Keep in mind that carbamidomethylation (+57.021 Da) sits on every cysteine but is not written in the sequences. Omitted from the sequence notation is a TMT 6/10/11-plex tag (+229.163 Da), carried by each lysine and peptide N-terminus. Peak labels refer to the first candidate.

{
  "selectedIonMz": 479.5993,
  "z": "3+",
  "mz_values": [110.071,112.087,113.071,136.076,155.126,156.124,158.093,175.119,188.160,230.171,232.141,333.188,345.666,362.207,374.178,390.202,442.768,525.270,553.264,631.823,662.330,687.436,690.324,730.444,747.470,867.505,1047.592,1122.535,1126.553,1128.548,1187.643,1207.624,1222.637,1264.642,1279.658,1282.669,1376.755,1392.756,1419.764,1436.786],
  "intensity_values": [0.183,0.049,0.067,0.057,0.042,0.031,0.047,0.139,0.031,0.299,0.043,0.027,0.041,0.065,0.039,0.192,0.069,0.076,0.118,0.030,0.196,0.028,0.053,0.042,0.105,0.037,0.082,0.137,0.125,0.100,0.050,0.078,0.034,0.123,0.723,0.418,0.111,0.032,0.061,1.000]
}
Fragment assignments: 175.119: y_1 +R; 232.141: y_2 +G; 333.188: y_3 +T; 747.470: y_5 +GK; 442.768: y_6++ +H; 1047.592: y_7 +Y; 390.202: b_1 +C; 553.264: b_2 +Y; 690.324: b_3 +H; 345.666: b_3++; 374.178: b_4++ +G; 158.093: y_1-NH3; 730.444: y_5-NH3; 867.505: y_6-NH3; 1187.643: b_6-H2O; 362.207: a_1; 525.270: a_2; 662.330: a_3; 1436.786: p; 110.071: Imm-H; 112.087: Imm-R-NH3; 136.076: Imm-Y; 230.171: whole tag
What it could be: {"CYHGKTGR": "99%"}
Elemental formula: C56[13C]8H103N17[15N]2O16S
Theoretical neutral mass: 1435.7760 Da
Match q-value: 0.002
From protein: Large ribosomal subunit protein eL21 (RPL21, P46778)
Protein positions: 56-63
Species: Homo sapiens
Order not fixed by the main ion series: none

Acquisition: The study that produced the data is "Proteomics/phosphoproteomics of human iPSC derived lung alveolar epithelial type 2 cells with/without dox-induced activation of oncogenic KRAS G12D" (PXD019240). Species of origin: Homo sapiens. Conditions of this sample: strain: iPSC line with NKX2-1 GFP and SFTPC tdTomato reporters; material: iPSC-derived alveolar epithelial type 2 cells; genotype: doxycycline-inducible KRAS G12D in AAVS1; extract: whole proteome; tmt mix: doxycycline vs vehicle. The digesting enzyme was trypsin. The peptides were measured on Q Exactive HF-X. The software merged each recognised isotope cluster into one peak at charge 1.